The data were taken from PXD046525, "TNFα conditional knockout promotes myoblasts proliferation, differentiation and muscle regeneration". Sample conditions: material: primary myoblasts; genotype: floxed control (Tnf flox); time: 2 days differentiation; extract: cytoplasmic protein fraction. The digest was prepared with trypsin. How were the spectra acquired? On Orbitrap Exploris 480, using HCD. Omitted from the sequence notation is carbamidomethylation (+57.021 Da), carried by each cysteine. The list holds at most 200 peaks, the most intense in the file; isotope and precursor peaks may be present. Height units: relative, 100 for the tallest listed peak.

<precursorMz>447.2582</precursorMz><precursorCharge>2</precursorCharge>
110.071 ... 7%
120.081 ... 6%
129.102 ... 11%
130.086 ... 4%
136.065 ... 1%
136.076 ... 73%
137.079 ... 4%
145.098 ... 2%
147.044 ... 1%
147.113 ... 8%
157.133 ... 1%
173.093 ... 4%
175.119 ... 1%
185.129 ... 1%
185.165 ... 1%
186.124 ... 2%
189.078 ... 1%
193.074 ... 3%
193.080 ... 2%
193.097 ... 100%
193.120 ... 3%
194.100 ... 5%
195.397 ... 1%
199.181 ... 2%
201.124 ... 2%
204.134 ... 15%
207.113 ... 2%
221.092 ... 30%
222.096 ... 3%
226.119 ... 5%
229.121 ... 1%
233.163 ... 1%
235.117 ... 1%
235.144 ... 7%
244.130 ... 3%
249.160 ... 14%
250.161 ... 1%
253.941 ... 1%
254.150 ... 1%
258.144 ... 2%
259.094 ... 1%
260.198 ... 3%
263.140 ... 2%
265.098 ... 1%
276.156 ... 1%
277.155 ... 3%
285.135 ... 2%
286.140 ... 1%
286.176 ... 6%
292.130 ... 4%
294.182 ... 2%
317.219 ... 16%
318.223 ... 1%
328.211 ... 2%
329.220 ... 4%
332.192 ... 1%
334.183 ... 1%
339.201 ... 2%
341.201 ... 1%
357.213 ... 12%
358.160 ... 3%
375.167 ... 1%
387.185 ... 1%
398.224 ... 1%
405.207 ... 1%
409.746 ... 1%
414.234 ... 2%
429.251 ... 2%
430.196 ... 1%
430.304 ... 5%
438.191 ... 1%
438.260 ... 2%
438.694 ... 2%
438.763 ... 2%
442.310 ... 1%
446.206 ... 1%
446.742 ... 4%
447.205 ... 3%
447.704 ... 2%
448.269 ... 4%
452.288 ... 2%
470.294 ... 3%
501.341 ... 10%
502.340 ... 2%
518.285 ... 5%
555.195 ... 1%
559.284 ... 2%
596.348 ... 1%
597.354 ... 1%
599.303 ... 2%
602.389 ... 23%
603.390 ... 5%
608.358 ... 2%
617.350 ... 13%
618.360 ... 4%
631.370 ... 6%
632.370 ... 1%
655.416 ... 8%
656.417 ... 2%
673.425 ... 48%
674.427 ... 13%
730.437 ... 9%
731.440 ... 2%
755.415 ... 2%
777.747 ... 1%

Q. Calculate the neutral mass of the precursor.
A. Applying (m/z − 1.00728) × 2 yields 892.502 Da.

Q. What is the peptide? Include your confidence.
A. GYATALIGK 0.99

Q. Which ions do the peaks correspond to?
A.
129.102 y1-H2O
130.086 y1-NH3
136.076 imm. Y
137.079 imm. Y M+1
145.098 internal-AT-CO
147.113 y1
157.133 internal-AL-CO
173.093 internal-AT
185.129 internal-AL
186.124 y2-H2O
193.097 a2
194.100 a2 M+1
204.134 y2
221.092 b2
222.096 b2 M+1
226.119 internal-ATA-H2O
244.130 internal-ATA
286.176 internal-TAL
292.130 b3
317.219 y3
318.223 y3 M+1
328.211 y7-H2O++
357.213 internal-ATAL
375.167 b4-H2O
409.746 y8-H2O++
430.304 y4
501.341 y5
559.284 b6-H2O
602.389 y6
603.390 y6 M+1
655.416 y7-H2O
656.417 y7-H2O M+1
673.425 y7
674.427 y7 M+1